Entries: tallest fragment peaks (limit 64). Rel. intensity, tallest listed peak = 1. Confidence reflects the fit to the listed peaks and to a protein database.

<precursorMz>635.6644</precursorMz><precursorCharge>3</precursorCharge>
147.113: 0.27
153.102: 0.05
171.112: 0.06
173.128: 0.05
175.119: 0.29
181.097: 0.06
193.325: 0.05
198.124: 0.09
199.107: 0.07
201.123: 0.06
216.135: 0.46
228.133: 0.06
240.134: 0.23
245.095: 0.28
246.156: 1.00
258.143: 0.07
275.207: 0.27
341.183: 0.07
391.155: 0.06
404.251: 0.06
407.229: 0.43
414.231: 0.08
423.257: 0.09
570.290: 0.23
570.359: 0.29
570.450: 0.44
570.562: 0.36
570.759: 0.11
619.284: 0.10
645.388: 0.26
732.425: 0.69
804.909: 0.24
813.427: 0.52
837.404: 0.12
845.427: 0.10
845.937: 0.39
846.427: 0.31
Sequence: SKPM[+15.9949]KEDNNLSLQEKK
Estimated confidence: high
Molecular formula: C79H137N23O29S
Calculated mass: 1903.9673 Da
Bonds covered: 7 of 15
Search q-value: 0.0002
Protein match: Ras GTPase-activating-like protein IQGAP1 (Iqgap1, Q9JKF1)
Protein positions: 1441-1456
Peak identities: 147.113 -> y1 | 198.124 -> b2-H2O | 199.107 -> b2-NH3 | 216.135 -> b2 | 258.143 -> y4-NH3++ | 275.207 -> y2 | 404.251 -> y3 | 423.257 -> y7++ | 645.388 -> y5 | 732.425 -> y6 | 813.427 -> y14-CH4SO++ | 845.427 -> y14++

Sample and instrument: The sample was prepared from Mus musculus. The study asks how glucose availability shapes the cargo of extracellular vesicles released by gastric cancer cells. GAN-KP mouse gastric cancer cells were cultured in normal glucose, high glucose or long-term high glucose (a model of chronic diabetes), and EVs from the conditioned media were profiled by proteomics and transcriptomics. Sample conditions: strain: GAN-KP gastric cancer cells; material: extracellular vesicles from conditioned medium. Digestion of the proteins employed trypsin. MS/MS acquired on Q Exactive.